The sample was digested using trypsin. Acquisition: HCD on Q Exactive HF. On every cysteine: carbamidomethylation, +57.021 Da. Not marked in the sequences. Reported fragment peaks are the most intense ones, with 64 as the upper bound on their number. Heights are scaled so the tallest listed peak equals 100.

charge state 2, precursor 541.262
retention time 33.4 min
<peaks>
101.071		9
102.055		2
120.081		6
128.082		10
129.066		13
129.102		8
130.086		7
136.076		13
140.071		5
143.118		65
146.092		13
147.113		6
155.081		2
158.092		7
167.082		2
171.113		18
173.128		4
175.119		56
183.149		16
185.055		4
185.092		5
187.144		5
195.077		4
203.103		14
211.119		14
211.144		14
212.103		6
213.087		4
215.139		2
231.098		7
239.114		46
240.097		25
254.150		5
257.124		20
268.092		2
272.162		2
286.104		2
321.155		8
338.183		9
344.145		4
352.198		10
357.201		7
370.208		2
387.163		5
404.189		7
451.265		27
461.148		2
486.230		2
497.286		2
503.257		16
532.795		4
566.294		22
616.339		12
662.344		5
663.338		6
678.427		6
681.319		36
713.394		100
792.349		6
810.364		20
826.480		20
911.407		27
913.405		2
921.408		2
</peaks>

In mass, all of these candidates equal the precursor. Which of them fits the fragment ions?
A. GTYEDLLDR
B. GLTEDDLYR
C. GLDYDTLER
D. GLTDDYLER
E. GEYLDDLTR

B
Matching b and y ions: 1 for A, 9 for B, 3 for C, 5 for D and 1 for E.

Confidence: 99%
Matched peaks: {"y1": 175.12, "y2": 338.18, "y3": 451.27, "y4": 566.29, "y5": 681.32, "y6": 810.36, "y7": 911.41, "b2": 171.11, "b3": 272.16, "y1-17": 158.09, "y2-17": 321.16, "y6-18": 792.35, "b3-18": 254.15, "a2": 143.12, "internal-DDL": 344.15, "internal-TEDD": 461.15, "Imm-E": 102.06, "Imm-Y": 136.08}